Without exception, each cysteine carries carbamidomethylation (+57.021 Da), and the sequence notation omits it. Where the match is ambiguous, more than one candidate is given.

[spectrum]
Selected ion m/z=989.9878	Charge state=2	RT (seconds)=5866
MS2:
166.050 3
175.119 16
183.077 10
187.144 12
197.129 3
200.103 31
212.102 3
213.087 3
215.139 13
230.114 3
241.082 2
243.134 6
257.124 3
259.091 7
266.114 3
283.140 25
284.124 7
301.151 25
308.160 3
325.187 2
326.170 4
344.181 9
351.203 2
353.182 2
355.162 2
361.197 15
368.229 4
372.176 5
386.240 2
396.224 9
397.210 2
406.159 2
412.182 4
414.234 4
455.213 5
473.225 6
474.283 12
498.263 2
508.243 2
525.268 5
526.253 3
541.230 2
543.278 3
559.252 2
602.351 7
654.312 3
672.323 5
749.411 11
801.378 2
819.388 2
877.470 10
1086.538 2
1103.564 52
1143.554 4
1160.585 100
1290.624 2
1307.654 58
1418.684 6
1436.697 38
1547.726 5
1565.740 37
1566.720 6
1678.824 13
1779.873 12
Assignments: y1 +R (175.119); y2 +W (361.197); y3 +L (474.283); y5 +FQ (749.411); y6 +Q (877.470); y8 +PE (1103.564); y9 +G (1160.585); y10 +F (1307.654); y11 +E (1436.697); y12 +E (1565.740); y13 +L (1678.824); y14 +T (1779.873); b2 +AQ (200.103); b3 +T (301.151); b4 +L (414.234); b5 +E (543.278); b6 +E (672.323); b7 +F (819.388); y8-NH3 (1086.538); y9-NH3 (1143.554); y10-NH3 (1290.624); y11-H2O (1418.684); y12-H2O (1547.726); b2-NH3 (183.077); b3-H2O (283.140); b3-NH3 (284.124); b4-H2O (396.224); b4-NH3 (397.210); b5-H2O (525.268); b5-NH3 (526.253); b6-H2O (654.312); b7-H2O (801.378); a4 (386.240); internal-TL-CO (187.144); internal-TL-H2O (197.129); internal-QT-H2O (212.102); internal-TL (215.139); internal-QT (230.114); internal-EE-H2O (241.082); internal-LE (243.134); internal-EE (259.091); internal-TLE-H2O (326.170); internal-TLE (344.181); internal-PEQ (355.162); internal-LEE (372.176); internal-EEF (406.159); internal-GPEQ (412.182); internal-TLEE (473.225)
Possible peptides:
1. AQTLEEFGPEQFQLWR (0.99)
Mods: none | Molecular formula: C91H131N23O27 | Share of listed intensity explained: 92% | Bonds covered: 12 of 15 | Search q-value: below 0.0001 | Measured neutral mass: 1977.961 Da | Order not shown by the fragments: A1-Q2, P9-E10, F12-Q13

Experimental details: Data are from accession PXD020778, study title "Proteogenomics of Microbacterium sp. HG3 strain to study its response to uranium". Sample origin: Microbacterium sp. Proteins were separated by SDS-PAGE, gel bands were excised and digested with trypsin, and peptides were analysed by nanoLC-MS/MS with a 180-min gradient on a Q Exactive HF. Experimental condition: strain: HG3. The digesting enzyme was trypsin. Which instrument? Q Exactive HF.